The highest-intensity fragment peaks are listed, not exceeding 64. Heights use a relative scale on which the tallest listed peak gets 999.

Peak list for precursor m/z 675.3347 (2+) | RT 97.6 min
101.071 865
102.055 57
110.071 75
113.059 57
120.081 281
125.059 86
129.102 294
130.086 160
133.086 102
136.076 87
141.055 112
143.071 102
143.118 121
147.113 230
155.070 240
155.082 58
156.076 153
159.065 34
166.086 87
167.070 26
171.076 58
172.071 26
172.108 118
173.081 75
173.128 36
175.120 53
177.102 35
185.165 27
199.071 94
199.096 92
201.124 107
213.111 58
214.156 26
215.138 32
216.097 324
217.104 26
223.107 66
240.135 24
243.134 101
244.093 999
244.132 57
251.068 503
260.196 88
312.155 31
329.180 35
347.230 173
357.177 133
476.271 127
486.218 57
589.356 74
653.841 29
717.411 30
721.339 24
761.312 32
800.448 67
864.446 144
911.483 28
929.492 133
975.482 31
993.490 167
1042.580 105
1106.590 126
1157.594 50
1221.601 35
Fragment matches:
147.113	y_1
260.196	y_2
347.230	y_3
476.271	y_4
589.356	y_5
717.411	y_6
864.446	y_7
993.490	y_8
1221.601	y_10
244.093	b_2
357.177	b_3
486.218	b_4
761.312	b_6
129.102	y_1-H2O
130.086	y_1-NH3
800.448	y_7-CH4SO
929.492	y_8-CH4SO
975.482	y_8-H2O
1042.580	y_9-CH4SO
101.071	a_1
216.097	a_2
329.180	a_3
173.128	internal SL-CO
201.124	internal SL
215.138	internal LE-CO
243.134	internal LE
102.055	immonium E
Suggested sequence: [+57.0215]-ADLEM[+15.9949]QIESLK, 85%
Precursor error: +0.3 ppm
Matched intensity: 59%
Backbone bonds with an ion: 10 of 10
Source protein: Keratin, type I cytoskeletal 14 (KRT14, P02533)
Protein positions: 233-243
Observed mass: 1348.655 Da
Residues the ladder does not order: none

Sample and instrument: Material from Homo sapiens was analysed. Sample conditions: material: skin stratum corneum (tape strip); clinical group: normal skin. Proteolytic enzyme: trypsin. Setup: Q Exactive, HCD.